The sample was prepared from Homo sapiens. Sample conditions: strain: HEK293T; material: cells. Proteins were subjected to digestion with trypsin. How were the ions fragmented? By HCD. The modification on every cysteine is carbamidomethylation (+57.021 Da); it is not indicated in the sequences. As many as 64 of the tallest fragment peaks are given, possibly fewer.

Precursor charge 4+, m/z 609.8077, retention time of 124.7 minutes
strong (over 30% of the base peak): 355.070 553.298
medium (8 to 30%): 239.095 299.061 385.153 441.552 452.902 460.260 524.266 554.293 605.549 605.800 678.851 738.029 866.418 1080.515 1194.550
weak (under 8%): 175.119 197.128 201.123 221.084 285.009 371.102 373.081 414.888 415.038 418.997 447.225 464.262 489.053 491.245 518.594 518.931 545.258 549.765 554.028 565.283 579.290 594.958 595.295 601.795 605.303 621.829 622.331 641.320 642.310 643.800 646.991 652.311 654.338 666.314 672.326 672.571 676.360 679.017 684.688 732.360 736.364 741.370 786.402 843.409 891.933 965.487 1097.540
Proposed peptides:
1. (pyro)-QLCLRPDVDNHWALRDFAAR, 0.99
Modified residues: cyclisation to pyroglutamate on the N-terminus | Elemental formula: C107H162N34O30S | Error: +4.1 ppm | Backbone bonds with an ion: 14 of 19 | From protein: Transcription initiation factor TFIID subunit 6 (TAF6, P49848) | Location: 316-335 | Species: Homo sapiens | Precursor neutral mass: 2435.202 Da | Stretches of unproven order: Q1-L2, A13-R15, F17-A19
Fragment assignments: y1 = 175.12; a2 = 197.13; b3 = 385.15; y10^3 = 414.89; y11^3 = 452.90; y8^2 = 460.26; y4 = 464.26; y12^3 = 491.25; y13^3 = 524.27; y9^2 = 553.30; y5 = 579.29; y15^3 = 594.96; y15^3+i = 595.30; precursor-18^4 = 605.30; precursor-17^4 = 605.55; precursor-17^4+i = 605.80; y10^2 = 621.83; y10^2+i = 622.33; y16^3 = 646.99; b5 = 654.34; b11^2 = 666.31; y11^2 = 678.85; y17^3 = 684.69; y12^2 = 736.36; y18^3 = 738.03; y14^2 = 843.41; b7 = 866.42; y15^2 = 891.93; b8 = 965.49; b9 = 1080.52; y18-18^2 = 1097.54; b10 = 1194.55